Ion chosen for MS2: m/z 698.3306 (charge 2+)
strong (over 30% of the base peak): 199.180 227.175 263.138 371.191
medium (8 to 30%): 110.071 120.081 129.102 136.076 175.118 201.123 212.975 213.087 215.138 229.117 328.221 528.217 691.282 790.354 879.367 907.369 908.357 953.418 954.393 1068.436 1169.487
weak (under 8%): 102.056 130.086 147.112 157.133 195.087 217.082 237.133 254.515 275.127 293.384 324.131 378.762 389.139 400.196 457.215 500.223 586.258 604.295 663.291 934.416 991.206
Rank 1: ILTDYGFEGHPF
ID confidence: 0.99
Error: -2.9 ppm
Intensity explained: 60%
Bonds covered: 8 of 11
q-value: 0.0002
Cleavage: one end was not made by the enzyme
Fragment matches: 263.138 [y2]; 400.196 [y3]; 457.215 [y4]; 586.258 [y5]; 790.354 [y7]; 953.418 [y8]; 1068.436 [y9]; 1169.487 [y10]; 227.175 [b2]; 328.221 [b3]; 199.180 [a2]; 195.087 [int(GH)]; 215.138 [int(LT)]; 217.082 [int(TD)]; 324.131 [int(EGH)]; 102.056 [Imm-E]; 110.071 [Imm-H]; 120.081 [Imm-F]; 136.076 [Imm-Y]

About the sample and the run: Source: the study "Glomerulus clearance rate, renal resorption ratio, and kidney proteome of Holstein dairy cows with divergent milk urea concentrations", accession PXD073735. The sample material stems from Bos taurus. The proteins had been digested by trypsin. MS/MS acquired on Q Exactive HF.